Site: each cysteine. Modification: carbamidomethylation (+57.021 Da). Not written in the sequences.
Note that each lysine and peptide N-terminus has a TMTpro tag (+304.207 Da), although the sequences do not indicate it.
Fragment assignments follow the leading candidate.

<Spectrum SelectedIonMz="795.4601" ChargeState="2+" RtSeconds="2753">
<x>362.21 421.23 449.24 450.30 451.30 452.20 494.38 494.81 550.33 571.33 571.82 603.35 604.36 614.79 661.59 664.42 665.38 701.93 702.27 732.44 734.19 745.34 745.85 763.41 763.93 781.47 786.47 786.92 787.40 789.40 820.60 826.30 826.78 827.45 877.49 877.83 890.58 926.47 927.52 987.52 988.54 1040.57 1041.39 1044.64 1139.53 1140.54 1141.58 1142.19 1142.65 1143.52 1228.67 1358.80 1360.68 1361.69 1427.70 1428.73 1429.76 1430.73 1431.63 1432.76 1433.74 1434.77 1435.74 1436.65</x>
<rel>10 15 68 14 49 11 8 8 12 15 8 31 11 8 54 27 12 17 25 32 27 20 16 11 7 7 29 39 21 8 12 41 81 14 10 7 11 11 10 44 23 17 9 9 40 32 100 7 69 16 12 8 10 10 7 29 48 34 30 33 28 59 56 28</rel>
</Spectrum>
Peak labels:
y1: 451.30
y2: 550.33
y3: 664.42
y5: 890.58
y6: 987.52
y6^2: 494.38
y7: 1044.64
y8: 1141.58
y8^2: 571.33
y9: 1228.67
y9^2: 614.79
b1: 362.21
b2: 449.24
b4: 603.35
b7: 926.47
b8: 1040.57
b9: 1139.53
a2: 421.23
parent-H2O^2: 786.92
b2+i: 450.30
y1+i: 452.20
b4+i: 604.36
y3+i: 665.38
y6+i: 988.54
b8+i: 1041.39
b9+i: 1140.54
Match: GSPGPPENVK (0.99)
Calculated monoisotopic mass: 1588.9070 Da | Precursor mass error: -0.9 ppm | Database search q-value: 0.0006 | Measured neutral mass: 1588.906 Da

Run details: The sample was obtained from Macaca mulatta. The sample: run type: fraction series; material: seminal fluid; mixed conditions: pre-THC, moderate THC, heavy THC and post-discontinuation samples plus pooled reference. The sample was digested using trypsin. Source instrument: Orbitrap Fusion. Fragments were measured at unit resolution, so match them within 0.5 m/z.